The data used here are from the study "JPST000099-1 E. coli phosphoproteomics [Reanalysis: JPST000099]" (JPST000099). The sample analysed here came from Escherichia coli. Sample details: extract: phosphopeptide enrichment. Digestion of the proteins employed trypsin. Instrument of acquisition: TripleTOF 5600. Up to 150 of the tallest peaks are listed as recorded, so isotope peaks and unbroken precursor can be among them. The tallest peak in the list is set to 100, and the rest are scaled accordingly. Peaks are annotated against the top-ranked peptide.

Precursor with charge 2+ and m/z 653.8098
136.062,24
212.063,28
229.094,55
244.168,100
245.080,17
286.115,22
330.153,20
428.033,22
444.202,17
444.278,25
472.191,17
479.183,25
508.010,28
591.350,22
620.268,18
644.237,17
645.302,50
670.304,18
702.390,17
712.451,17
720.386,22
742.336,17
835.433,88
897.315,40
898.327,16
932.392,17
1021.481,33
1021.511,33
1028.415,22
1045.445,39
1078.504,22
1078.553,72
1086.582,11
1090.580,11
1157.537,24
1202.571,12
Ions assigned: 244.17 y2 +PK | 444.28 y4 +SI | 591.35 y5 +F | 720.39 y6 +E | 835.43 y7 +D | 1021.51 y8 +W | 1078.50 y9 +G | 229.09 b2 +NN | 286.12 b3 +G | 472.19 b4 +W | 702.39 y6-H2O | 212.06 b2-NH3 | 1045.45 b9-H2O | 444.20 a4 | 645.30 p-NH3++
Suggested sequence: NNGWDEFSIPK - almost certain
Modifications: none; Calculated monoisotopic mass: 1305.5990 Da; Mass error: +4.7 ppm; Share of listed intensity explained: 54%; Cleavages seen: 7 of 10; Taxon: Escherichia coli; Precursor neutral mass: 1305.605 Da; Termini: one end was not made by the enzyme; Residues whose order the peaks leave open: S8-I9, P10-K11